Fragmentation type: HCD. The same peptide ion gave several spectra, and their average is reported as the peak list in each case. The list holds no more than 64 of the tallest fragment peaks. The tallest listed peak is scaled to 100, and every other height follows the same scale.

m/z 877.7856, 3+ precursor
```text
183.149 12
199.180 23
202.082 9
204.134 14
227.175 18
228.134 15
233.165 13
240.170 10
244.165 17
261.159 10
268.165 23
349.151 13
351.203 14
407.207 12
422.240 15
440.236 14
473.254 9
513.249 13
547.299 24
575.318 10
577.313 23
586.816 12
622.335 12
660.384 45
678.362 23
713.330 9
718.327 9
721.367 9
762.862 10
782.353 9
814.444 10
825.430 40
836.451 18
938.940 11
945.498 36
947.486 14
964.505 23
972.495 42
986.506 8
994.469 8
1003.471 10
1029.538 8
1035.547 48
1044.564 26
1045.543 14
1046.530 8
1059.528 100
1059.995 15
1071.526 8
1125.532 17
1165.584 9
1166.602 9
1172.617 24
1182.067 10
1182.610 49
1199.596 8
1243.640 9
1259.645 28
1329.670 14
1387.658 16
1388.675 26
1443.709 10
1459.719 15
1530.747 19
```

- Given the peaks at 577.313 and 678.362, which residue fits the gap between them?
  Gap 101.049: threonine (T), residue mass 101.048.

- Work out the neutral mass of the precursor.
  Neutral mass = 3 × (m/z − 1.00728) = 2630.335 Da.

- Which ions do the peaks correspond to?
  407.21 = y3 +TMR; 577.31 = y5 +GL; 678.36 = y6 +T; 825.43 = y7 +F; 972.50 = y8 +F; 1059.53 = y9 +S; 1259.65 = y11 +SI; 1388.68 = y12 +E; 547.30 = b5; 660.38 = b6 +I; 945.50 = b9 +PGM; 473.25 = b9++; 1044.56 = b10 +V; 1172.62 = b11 +Q; 586.82 = b11++; 622.34 = b12++ +A; 1459.72 = b14 +ES; 721.37 = b14-H2O++; 228.13 = internal-VQ; 268.17 = internal-IPG; 513.25 = internal-PGMVQ

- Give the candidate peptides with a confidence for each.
  VNPHVIPGMVQAESISFFTGLTMR 99%

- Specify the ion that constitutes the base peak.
  Assignment for m/z 1059.528: y9, i.e. the last 9 residues (SFFTGLTMR), charge 1+.